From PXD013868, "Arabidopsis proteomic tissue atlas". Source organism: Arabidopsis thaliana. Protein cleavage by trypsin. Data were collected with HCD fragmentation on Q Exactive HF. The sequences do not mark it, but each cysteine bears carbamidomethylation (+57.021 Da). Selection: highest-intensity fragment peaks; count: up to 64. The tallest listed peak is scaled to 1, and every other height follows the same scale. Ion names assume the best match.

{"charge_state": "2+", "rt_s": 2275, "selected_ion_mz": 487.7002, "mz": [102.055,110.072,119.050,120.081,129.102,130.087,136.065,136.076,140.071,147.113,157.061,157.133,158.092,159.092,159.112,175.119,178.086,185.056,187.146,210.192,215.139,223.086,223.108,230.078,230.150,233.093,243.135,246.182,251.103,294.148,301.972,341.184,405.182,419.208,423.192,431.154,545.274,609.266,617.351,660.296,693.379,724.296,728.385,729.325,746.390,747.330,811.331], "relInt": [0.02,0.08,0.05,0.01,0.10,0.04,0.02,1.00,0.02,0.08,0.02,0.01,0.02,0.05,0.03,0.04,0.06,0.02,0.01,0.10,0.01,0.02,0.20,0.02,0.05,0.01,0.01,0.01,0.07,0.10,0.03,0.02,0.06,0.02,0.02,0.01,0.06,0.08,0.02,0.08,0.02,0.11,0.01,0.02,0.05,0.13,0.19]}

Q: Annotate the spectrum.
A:
mz,ion
147.11,y1+
294.15,y2+
423.19,y3+
609.27,y4+
724.30,y5+
811.33,y6+
251.10,b2+
129.10,y1-H2O+
130.09,y1-NH3+
230.15,y2-CH4SO+
405.18,y3-H2O+
545.27,y4-CH4SO+
660.30,y5-CH4SO+
747.33,y6-CH4SO+
233.09,b2-H2O+
223.11,a2+
431.15,int(DWE)
102.06,Imm-E
136.08,Imm-Y
159.09,Imm-W

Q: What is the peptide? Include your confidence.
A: YSDWEM[Oxidation]K
Certainty: very high, 99%

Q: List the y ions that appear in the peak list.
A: y1, y2, y3, y4, y5 and y6.

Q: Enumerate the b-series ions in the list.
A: b2.

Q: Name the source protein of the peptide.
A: Proline--tRNA ligase, cytoplasmic (At3g62120, Q9M1R2), residues 382 to 388; number of other genes with the same peptide: 3.

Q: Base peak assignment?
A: The ion Imm-Y accounts for m/z 136.076: the immonium ion of tyrosine.